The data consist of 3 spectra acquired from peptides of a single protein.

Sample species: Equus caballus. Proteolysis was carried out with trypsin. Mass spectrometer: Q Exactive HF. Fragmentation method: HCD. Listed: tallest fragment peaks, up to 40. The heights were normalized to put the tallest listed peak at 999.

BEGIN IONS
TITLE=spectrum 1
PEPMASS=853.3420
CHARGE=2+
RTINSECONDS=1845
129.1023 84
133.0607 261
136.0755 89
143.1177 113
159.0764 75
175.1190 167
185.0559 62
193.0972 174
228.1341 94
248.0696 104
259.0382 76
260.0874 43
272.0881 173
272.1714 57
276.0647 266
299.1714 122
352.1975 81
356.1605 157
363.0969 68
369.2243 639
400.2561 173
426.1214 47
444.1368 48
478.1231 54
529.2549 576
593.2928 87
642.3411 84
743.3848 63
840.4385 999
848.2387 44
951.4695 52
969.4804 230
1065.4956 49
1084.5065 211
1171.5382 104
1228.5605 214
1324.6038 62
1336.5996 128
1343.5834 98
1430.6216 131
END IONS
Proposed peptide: DC(cam)SDGSDEPTIC(cam)PPR
Posterior probability: 0.99
Interpreted peaks:
* 175.1190 = y1
* 248.0696 = a2
* 260.0874 = internal SDG
* 272.1714 = y2
* 276.0647 = b2
* 352.1975 = y3-NH3
* 363.0969 = b3
* 369.2243 = y3
* 478.1231 = b4
* 529.2549 = y4
* 642.3411 = y5
* 743.3848 = y6
* 840.4385 = y7
* 848.2387 = b8-H2O
* 951.4695 = y8-H2O
* 969.4804 = y8
* 1084.5065 = y9
* 1171.5382 = y10
* 1228.5605 = y11
* 1343.5834 = y12
* 1430.6216 = y13

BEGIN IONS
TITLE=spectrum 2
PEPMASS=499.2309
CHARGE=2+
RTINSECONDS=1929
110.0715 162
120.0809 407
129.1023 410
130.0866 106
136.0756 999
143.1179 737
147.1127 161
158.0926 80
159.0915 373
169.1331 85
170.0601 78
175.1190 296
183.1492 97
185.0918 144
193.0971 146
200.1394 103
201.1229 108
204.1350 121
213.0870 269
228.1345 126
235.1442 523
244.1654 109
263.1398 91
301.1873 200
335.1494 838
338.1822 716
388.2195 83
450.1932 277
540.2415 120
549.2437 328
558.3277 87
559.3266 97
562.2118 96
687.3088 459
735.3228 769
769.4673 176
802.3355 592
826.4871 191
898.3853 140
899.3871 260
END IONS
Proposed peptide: VYWVDC(cam)R
Posterior probability: 0.98
Interpreted peaks:
* 136.0756 = imm Y
* 158.0926 = y1-NH3
* 159.0915 = imm W
* 175.1190 = y1
* 235.1442 = a2
* 263.1398 = b2
* 335.1494 = y2
* 549.2437 = y4
* 735.3228 = y5
* 898.3853 = y6

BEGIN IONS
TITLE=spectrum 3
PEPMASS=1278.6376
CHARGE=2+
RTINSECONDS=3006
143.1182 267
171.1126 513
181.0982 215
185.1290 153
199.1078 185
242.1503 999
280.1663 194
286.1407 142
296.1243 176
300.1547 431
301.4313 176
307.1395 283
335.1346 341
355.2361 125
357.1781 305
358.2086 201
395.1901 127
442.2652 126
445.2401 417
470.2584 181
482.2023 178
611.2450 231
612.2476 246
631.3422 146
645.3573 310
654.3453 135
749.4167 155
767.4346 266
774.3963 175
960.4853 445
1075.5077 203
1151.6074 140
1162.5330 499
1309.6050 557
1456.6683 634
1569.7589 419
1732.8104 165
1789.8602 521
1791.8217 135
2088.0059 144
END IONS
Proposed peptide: GIALDPTVGYLFFSDWESLSGGPK
Posterior probability: 0.99
Interpreted peaks:
* 143.1182 = a2
* 171.1126 = b2
* 181.0982 = internal PT-H2O
* 185.1290 = internal IA
* 199.1078 = internal PT
* 242.1503 = b3
* 300.1547 = internal ALD
* 355.2361 = b4
* 358.2086 = y4
* 442.2652 = a5
* 445.2401 = y5
* 470.2584 = b5
* 631.3422 = internal PTVGYL
* 645.3573 = y7
* 749.4167 = b8-H2O
* 767.4346 = b8
* 774.3963 = y8
* 960.4853 = y9
* 1075.5077 = y10
* 1162.5330 = y11
* 1309.6050 = y12
* 1456.6683 = y13
* 1569.7589 = y14
* 1732.8104 = y15
* 1789.8602 = y16

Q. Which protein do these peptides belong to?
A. Low-density lipoprotein receptor-related protein 2 (LRP2, F6ZGI6).